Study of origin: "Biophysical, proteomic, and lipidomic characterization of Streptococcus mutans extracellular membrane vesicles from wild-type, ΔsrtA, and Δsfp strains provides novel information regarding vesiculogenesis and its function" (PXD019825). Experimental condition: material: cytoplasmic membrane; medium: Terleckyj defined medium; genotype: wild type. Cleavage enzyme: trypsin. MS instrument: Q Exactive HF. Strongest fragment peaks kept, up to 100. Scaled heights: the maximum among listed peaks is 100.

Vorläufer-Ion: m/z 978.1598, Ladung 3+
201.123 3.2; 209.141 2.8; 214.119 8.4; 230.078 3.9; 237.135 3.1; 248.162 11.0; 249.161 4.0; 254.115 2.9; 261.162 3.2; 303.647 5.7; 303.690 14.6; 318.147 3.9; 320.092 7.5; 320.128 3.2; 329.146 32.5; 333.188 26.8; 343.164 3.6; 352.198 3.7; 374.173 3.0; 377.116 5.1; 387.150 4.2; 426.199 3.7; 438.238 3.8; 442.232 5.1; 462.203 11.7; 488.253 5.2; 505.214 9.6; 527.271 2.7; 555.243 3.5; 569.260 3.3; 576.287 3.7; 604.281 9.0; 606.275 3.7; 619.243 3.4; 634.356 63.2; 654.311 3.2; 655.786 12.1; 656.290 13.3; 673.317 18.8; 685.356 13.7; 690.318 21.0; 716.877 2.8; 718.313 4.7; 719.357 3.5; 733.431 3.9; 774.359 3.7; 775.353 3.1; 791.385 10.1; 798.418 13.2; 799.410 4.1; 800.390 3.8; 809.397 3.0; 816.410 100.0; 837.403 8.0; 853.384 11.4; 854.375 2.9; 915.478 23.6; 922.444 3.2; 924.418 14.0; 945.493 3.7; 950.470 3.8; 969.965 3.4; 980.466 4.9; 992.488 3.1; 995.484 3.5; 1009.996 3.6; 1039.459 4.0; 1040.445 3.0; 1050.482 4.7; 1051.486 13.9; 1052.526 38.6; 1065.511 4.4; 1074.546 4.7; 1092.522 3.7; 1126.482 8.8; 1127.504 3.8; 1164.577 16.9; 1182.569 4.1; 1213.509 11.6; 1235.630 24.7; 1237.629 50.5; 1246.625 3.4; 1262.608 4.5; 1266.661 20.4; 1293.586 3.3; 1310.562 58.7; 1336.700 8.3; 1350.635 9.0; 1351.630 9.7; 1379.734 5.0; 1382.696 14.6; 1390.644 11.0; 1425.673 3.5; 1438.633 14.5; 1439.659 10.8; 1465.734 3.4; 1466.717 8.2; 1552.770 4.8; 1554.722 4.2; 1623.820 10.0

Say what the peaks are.
y2 +TK at 248.162, y5 +NDE at 606.275, y6 +L at 719.357, y7 +P at 816.410, y8 +V at 915.478, y9 +H at 1052.526, y11 +TI at 1266.661, y12 +I at 1379.734, b2 +VN at 214.119, b3 +D at 329.146, b4 +L at 442.232, b6 +KD at 685.356, b8 +IF at 945.493, b9 +E at 1074.546, b12 +NSD at 1390.644, y21-NH3 2+ at 1237.629, internal NDL at 343.164, internal TIH at 352.198, internal PLNDE at 569.260

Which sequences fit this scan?
1) VNDLKDIFENSDYITIHVPLNDETK [confident]
Probably mixed in: GDM(ox)GIEVPFEMVPVYQK [z=2] - b3 at 320.092, y3 at 438.238, b6 at 619.243, y5 at 634.356, y11 at 1336.700, y12 at 1465.734